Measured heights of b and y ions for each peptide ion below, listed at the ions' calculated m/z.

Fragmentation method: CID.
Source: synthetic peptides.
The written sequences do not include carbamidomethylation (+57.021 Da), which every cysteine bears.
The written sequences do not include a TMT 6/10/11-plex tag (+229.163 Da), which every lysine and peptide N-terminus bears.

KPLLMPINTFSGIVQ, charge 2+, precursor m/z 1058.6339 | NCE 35
    mz = 936.065 rel_int = 100.0 ion = b13^2
    mz = 879.523 rel_int = 61.0 ion = b12^2
    mz = 985.599 rel_int = 49.0 ion = b14^2
    mz = 1041.689 rel_int = 29.0 ion = b5
    mz = 851.012 rel_int = 21.0 ion = b11^2
    mz = 587.428 rel_int = 17.0 ion = b1
    mz = 807.496 rel_int = 15.0 ion = b10^2
    mz = 733.962 rel_int = 14.0 ion = b9^2
    mz = 910.649 rel_int = 13.0 ion = b4
    mz = 1251.826 rel_int = 9.0 ion = b7
    mz = 683.438 rel_int = 8.0 ion = b8^2
    mz = 626.417 rel_int = 4.0 ion = b7^2
    mz = 797.565 rel_int = 4.0 ion = b3
    mz = 1365.869 rel_int = 4.0 ion = b8
    mz = 1529.840 rel_int = 4.0 ion = y14
    mz = 1613.985 rel_int = 4.0 ion = b10
    mz = 1206.619 rel_int = 3.0 ion = y11
    mz = 1466.917 rel_int = 3.0 ion = b9
    mz = 865.441 rel_int = 2.0 ion = y8
    mz = 1075.578 rel_int = 2.0 ion = y10
    mz = 1871.123 rel_int = 2.0 ion = b13
    mz = 503.282 rel_int = 1.0 ion = y5
    mz = 1701.017 rel_int = 1.0 ion = b11
    mz = 1758.039 rel_int = 1.0 ion = b12

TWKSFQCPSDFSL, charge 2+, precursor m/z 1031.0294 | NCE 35
    mz = 848.432 rel_int = 100.0 ion = b10^2
    mz = 965.482 rel_int = 37.0 ion = b12^2
    mz = 921.966 rel_int = 31.0 ion = b11^2
    mz = 698.876 rel_int = 16.0 ion = b7^2
    mz = 825.345 rel_int = 12.0 ion = y7
    mz = 1236.714 rel_int = 12.0 ion = b6
    mz = 790.918 rel_int = 9.0 ion = b9^2
    mz = 665.314 rel_int = 8.0 ion = y6
    mz = 874.555 rel_int = 7.0 ion = b3
    mz = 1396.745 rel_int = 7.0 ion = b7
    mz = 618.861 rel_int = 6.0 ion = b6^2
    mz = 961.587 rel_int = 5.0 ion = b4
    mz = 1108.656 rel_int = 5.0 ion = b5
    mz = 953.403 rel_int = 4.0 ion = y8
    mz = 517.297 rel_int = 2.0 ion = b2
    mz = 747.402 rel_int = 2.0 ion = b8^2
    mz = 481.229 rel_int = 1.0 ion = y4
    mz = 865.924 rel_int = 1.0 ion = y12^2
    mz = 1100.472 rel_int = 1.0 ion = y9
    mz = 1544.762 rel_int = 1.0 ion = y11
    mz = 1730.841 rel_int = 1.0 ion = y12

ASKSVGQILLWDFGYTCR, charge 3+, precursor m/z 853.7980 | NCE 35
    mz = 671.927 rel_int = 100.0 ion = b9^2
    mz = 879.022 rel_int = 86.4 ion = b12^2
    mz = 803.350 rel_int = 56.1 ion = y6
    mz = 728.469 rel_int = 45.5 ion = b10^2
    mz = 615.385 rel_int = 37.9 ion = b8^2
    mz = 1104.457 rel_int = 34.8 ion = y8
    mz = 558.843 rel_int = 33.3 ion = b7^2
    mz = 832.529 rel_int = 33.3 ion = b4
    mz = 918.377 rel_int = 22.7 ion = y7
    mz = 1217.541 rel_int = 19.7 ion = y9
    mz = 1330.625 rel_int = 12.1 ion = y10
    mz = 656.282 rel_int = 10.6 ion = y5
    mz = 821.508 rel_int = 10.6 ion = b11^2
    mz = 466.302 rel_int = 9.1 ion = b5^2
    mz = 494.813 rel_int = 6.1 ion = b6^2
    mz = 1193.137 rel_int = 6.1 ion = b17^2
    mz = 599.261 rel_int = 4.5 ion = y4
    mz = 814.898 rel_int = 4.5 ion = y13^2
    mz = 952.556 rel_int = 4.5 ion = b13^2
    mz = 981.067 rel_int = 4.5 ion = b14^2
    mz = 1062.598 rel_int = 4.5 ion = b15^2
    mz = 1116.678 rel_int = 4.5 ion = b7
    mz = 745.497 rel_int = 3.0 ion = b3
    mz = 931.598 rel_int = 3.0 ion = b5
    mz = 1229.762 rel_int = 3.0 ion = b8
    mz = 1443.709 rel_int = 3.0 ion = y11
    mz = 1628.789 rel_int = 3.0 ion = y13
    mz = 301.207 rel_int = 1.5 ion = b1
    mz = 402.179 rel_int = 1.5 ion = y6^2
    mz = 416.768 rel_int = 1.5 ion = b4^2
    mz = 436.197 rel_int = 1.5 ion = y3
    mz = 665.816 rel_int = 1.5 ion = y10^2
    mz = 864.432 rel_int = 1.5 ion = y14^2
    mz = 907.948 rel_int = 1.5 ion = y15^2
    mz = 1086.577 rel_int = 1.5 ion = y16^2
    mz = 1113.122 rel_int = 1.5 ion = b16^2
    mz = 1130.093 rel_int = 1.5 ion = y17^2
    mz = 1342.846 rel_int = 1.5 ion = b9
    mz = 1455.930 rel_int = 1.5 ion = b10

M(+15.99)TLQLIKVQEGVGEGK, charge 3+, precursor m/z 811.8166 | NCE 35
    mz = 619.361 rel_int = 100.0 ion = y4
    mz = 775.451 rel_int = 75.0 ion = y6
    mz = 433.297 rel_int = 50.0 ion = y2
    mz = 829.999 rel_int = 50.0 ion = b10^2
    mz = 858.510 rel_int = 50.0 ion = b11^2
    mz = 904.494 rel_int = 50.0 ion = y7
    mz = 908.044 rel_int = 50.0 ion = b12^2
    mz = 978.598 rel_int = 50.0 ion = y14^2
    mz = 1001.076 rel_int = 50.0 ion = b14^2
    mz = 1029.122 rel_int = 50.0 ion = y15^2
    mz = 651.915 rel_int = 25.0 ion = b7^2
    mz = 701.449 rel_int = 25.0 ion = b8^2
    mz = 744.943 rel_int = 25.0 ion = y10^2
    mz = 922.056 rel_int = 25.0 ion = y13^2
    mz = 1032.552 rel_int = 25.0 ion = y8
    mz = 1131.621 rel_int = 25.0 ion = y9

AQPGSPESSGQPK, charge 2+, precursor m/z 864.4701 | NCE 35
    mz = 1299.674 rel_int = 100.0 ion = y11
    mz = 473.328 rel_int = 84.0 ion = y2
    mz = 1255.612 rel_int = 66.0 ion = b11
    mz = 429.266 rel_int = 65.0 ion = b2
    mz = 1058.568 rel_int = 47.0 ion = y8
    mz = 832.473 rel_int = 37.0 ion = y6
    mz = 670.372 rel_int = 32.0 ion = b5
    mz = 745.441 rel_int = 19.0 ion = y5
    mz = 301.207 rel_int = 16.0 ion = b1
    mz = 896.468 rel_int = 16.0 ion = b7
    mz = 658.409 rel_int = 14.0 ion = y4
    mz = 650.341 rel_int = 11.0 ion = y11^2
    mz = 1145.600 rel_int = 11.0 ion = y9
    mz = 583.340 rel_int = 9.0 ion = b4
    mz = 1127.553 rel_int = 8.0 ion = b10
    mz = 376.276 rel_int = 7.0 ion = y1
    mz = 1070.532 rel_int = 7.0 ion = b9
    mz = 1202.621 rel_int = 7.0 ion = y10
    mz = 529.788 rel_int = 6.0 ion = y8^2
    mz = 983.500 rel_int = 5.0 ion = b8
    mz = 1427.733 rel_int = 5.0 ion = y12
    mz = 601.387 rel_int = 4.0 ion = y3
    mz = 714.370 rel_int = 2.0 ion = y12^2
    mz = 767.425 rel_int = 2.0 ion = b6
    mz = 961.515 rel_int = 2.0 ion = y7
    mz = 526.319 rel_int = 1.0 ion = b3

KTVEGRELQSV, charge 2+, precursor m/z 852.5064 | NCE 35
    mz = 788.426 rel_int = 100.0 ion = y7
    mz = 916.587 rel_int = 77.0 ion = b4
    mz = 750.451 rel_int = 71.0 ion = b9^2
    mz = 917.469 rel_int = 35.0 ion = y8
    mz = 1117.585 rel_int = 35.0 ion = y10
    mz = 793.967 rel_int = 28.0 ion = b10^2
    mz = 587.428 rel_int = 27.0 ion = b1
    mz = 686.422 rel_int = 20.0 ion = b8^2
    mz = 565.358 rel_int = 19.0 ion = b6^2
    mz = 629.880 rel_int = 19.0 ion = b7^2
    mz = 787.544 rel_int = 13.0 ion = b3
    mz = 688.476 rel_int = 11.0 ion = b2
    mz = 1016.537 rel_int = 11.0 ion = y9
    mz = 459.238 rel_int = 7.0 ion = y8^2
    mz = 559.296 rel_int = 7.0 ion = y10^2
    mz = 973.608 rel_int = 4.0 ion = b5
    mz = 731.405 rel_int = 3.0 ion = y6
    mz = 1371.836 rel_int = 3.0 ion = b8
    mz = 394.717 rel_int = 2.0 ion = y7^2
    mz = 487.308 rel_int = 2.0 ion = b5^2
    mz = 1129.709 rel_int = 2.0 ion = b6
    mz = 1258.752 rel_int = 2.0 ion = b7